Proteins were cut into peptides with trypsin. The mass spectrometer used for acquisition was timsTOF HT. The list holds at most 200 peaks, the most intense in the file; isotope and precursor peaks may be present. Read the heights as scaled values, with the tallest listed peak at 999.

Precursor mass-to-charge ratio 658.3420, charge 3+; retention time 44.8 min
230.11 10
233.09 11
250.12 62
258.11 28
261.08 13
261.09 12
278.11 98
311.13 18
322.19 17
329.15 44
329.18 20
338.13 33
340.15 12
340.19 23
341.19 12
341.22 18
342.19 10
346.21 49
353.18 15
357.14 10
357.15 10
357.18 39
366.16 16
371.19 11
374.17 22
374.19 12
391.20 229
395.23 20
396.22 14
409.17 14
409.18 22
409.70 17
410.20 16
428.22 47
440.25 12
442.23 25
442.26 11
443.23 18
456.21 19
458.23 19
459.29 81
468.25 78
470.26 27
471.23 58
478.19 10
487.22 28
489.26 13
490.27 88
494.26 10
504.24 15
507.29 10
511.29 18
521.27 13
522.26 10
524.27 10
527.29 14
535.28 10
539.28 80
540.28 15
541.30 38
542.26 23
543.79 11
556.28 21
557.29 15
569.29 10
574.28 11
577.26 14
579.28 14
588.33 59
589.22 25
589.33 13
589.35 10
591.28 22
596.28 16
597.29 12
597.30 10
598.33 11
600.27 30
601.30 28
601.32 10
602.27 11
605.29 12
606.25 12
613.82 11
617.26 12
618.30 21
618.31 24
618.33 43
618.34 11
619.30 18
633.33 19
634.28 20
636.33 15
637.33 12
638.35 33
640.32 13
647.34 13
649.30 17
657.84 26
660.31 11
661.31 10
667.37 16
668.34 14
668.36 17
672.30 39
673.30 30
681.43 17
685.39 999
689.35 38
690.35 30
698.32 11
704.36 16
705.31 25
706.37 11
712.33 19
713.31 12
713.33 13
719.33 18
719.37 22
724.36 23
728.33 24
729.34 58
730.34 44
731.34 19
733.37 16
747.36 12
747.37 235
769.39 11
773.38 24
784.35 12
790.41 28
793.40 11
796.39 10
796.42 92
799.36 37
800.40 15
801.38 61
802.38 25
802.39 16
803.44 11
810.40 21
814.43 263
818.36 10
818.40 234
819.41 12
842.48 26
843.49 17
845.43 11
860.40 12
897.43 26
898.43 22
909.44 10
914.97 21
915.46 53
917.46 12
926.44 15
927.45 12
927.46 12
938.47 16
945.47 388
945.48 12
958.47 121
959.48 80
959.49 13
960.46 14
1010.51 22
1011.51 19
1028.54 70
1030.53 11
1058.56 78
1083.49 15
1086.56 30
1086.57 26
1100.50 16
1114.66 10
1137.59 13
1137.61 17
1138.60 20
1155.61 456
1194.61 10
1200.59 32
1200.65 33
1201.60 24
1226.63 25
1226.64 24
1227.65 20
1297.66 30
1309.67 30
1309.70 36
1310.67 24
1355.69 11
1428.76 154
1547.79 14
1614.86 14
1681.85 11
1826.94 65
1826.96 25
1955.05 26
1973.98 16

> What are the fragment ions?
y3 +QAK at 346.21; y4 +L at 459.29; y5 +E at 588.33; y6 +P at 685.39; y7 +E at 814.43; y8 +M at 945.47; y9 +I at 1058.56; y10 +P at 1155.61; y11 +A at 1226.64; y11^2+ at 613.82; y12 +E at 1355.69; b2 +NY at 278.11; b3 +I at 391.20; b4 +V at 490.27; b5 +Q at 618.33; b6 +E at 747.37; b7 +A at 818.40; b8 +P at 915.46; b9 +I at 1028.54; y3-17 at 329.18; y4-17 at 442.26; y6-18 at 667.37; y6-17 at 668.36; y7-18 at 796.42; y8-18 at 927.46; y9-17^2+ at 521.27; y10-18 at 1137.59; y13-18^2+ at 733.37; b2-17 at 261.08; b3-17 at 374.17; b5-17 at 601.30; b7-18 at 800.40; b7-17 at 801.38; a2 at 250.12; a6 at 719.37; a7 at 790.41; int. QE-28 at 230.11; int. QE at 258.11; int. ME at 261.09; int. QEA at 329.15; int. PEL at 340.19; int. IVQ at 341.22; int. PIM at 342.19; int. ELQ-18 at 353.18; int. VQE at 357.18; int. ELQ at 371.19; int. VQEA at 428.22; int. ELQA at 442.23; int. PELQ at 468.25; int. IVQE at 470.26; int. PIME at 471.23; int. PELQA at 539.28; int. PEL isotope at 341.19; b7-17 isotope at 802.38; b7 isotope at 819.41; y11 isotope at 1227.65

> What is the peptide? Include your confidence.
NYIVQEAPIMEPELQAK, probability 99%

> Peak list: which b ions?
b2, b3, b4, b5, b6, b7, b8 and b9.

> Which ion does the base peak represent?
The annotation at m/z 685.39 is y6, which stands for the last 6 residues (PELQAK), charge 1+.

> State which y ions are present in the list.
y3, y4, y5, y6, y7, y8, y9, y10, y11 and y12.